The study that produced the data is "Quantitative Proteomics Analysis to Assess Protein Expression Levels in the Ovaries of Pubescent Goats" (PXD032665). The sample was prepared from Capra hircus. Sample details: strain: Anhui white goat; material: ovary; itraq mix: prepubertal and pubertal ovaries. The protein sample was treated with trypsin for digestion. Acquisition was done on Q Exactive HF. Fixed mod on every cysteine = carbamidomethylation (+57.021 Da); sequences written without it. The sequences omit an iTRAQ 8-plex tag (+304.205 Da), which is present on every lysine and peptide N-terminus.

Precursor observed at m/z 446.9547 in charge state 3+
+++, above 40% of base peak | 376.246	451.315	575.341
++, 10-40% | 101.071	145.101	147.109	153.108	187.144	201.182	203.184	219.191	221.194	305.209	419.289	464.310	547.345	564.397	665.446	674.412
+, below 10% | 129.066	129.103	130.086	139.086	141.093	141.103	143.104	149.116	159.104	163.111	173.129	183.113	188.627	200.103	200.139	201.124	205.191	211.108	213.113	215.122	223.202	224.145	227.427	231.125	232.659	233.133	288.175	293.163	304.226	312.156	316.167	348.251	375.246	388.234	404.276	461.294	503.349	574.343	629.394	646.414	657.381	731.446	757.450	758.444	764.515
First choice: AAQVTIK
Conf.: possible
Other possibilities: AAQVTLK [possible]
Observed mass: 1337.842 Da
Peak annotations (best match): 101.071 [Imm-Q] | 173.129 [internal-VT-CO] | 183.113 [internal-VT-H2O] | 200.103 [internal-AQ] | 201.124 [internal-VT] | 305.209 [cleaved tag] | 348.251 [a1] | 376.246 [b1] | 419.289 [a2] | 451.315 [y1] | 547.345 [a3] | 564.397 [y2] | 575.341 [b3] | 646.414 [a4] | 657.381 [b4-NH3] | 665.446 [y3] | 674.412 [b4] | 757.450 [b5-H2O] | 764.515 [y4]